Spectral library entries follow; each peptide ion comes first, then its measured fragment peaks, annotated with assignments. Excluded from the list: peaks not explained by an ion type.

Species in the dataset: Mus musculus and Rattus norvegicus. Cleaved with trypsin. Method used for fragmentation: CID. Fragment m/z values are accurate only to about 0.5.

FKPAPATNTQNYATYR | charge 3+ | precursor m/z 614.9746
276.10,15% [b2]
439.28,36% [y3]
464.75,13% [b9++]
509.06,12% [y8++]
510.37,67% [y4]
511.25,19% [y4 13C]
528.95,10% [b10++]
585.99,20% [b11++]
673.35,32% [y5]
674.33,13% [y5 13C]
700.49,61% [y12++]
703.05,9% [b13++]
713.46,8% [b7]
784.56,100% [y14++]
787.42,49% [y6]
788.48,21% [y6 13C]
827.56,8% [b8]
835.10,11% [b15++]
915.44,19% [y7]
928.59,11% [b9]
P(correct): 99%